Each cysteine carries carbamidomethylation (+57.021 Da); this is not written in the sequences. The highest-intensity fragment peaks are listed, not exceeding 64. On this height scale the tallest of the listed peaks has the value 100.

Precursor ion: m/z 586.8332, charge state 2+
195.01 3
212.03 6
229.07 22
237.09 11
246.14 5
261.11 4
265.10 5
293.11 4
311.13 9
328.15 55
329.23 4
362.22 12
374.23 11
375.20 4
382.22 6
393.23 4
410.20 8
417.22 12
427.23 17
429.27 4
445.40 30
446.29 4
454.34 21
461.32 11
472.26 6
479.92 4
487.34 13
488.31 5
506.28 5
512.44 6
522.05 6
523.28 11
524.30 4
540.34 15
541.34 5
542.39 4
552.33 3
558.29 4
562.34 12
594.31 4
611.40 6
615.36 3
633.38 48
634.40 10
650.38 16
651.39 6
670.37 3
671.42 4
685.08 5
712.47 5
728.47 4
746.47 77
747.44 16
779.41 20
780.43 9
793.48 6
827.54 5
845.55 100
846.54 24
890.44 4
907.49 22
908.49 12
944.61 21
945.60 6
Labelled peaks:
* 261.11 = y2+
* 362.22 = y3+
* 461.32 = y4+
* 562.34 = y5+
* 633.38 = y6+
* 746.47 = y7+
* 845.55 = y8+
* 944.61 = y9+
* 229.07 = b2+
* 328.15 = b3+
* 427.23 = b4+
* 540.34 = b5+
* 611.40 = b6+
* 712.47 = b7+
* 615.36 = y6-H2O+
* 728.47 = y7-H2O+
* 827.54 = y8-H2O+
* 212.03 = b2-NH3+
* 311.13 = b3-NH3+
* 410.20 = b4-NH3+
* 523.28 = b5-NH3+
* 594.31 = b6-NH3+
* 793.48 = b8-H2O+
* 524.30 = b5-NH3+ 13C
* 541.34 = b5+ 13C
* 634.40 = y6+ 13C
* 747.44 = y7+ 13C
* 846.54 = y8+ 13C
* 945.60 = y9+ 13C
What it could be:
* NNVVLATVTNK, probability 0.99
Mods: none
Molecular formula: C50H89N15O17
Theoretical neutral mass: 1171.6561 Da
Bonds covered: 8 of 10
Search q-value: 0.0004
Protein: Transcription termination/antitermination protein NusA (nusA, Q5ZZV4)
Precursor neutral mass: 1171.652 Da

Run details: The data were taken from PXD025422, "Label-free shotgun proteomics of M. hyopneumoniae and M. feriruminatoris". The study covers Mesomycoplasma hyopneumoniae 232 and Mycoplasma feriruminatoris. The sample: strain: 232; material: cells; medium: Hayflick medium without glucose with 0.5% sodium pyruvate; time: 48 h growth. Proteins were digested with trypsin. The measurements used LTQ Orbitrap Velos as the mass spectrometer and CID for fragmentation. Fragment tolerance: 0.5 m/z.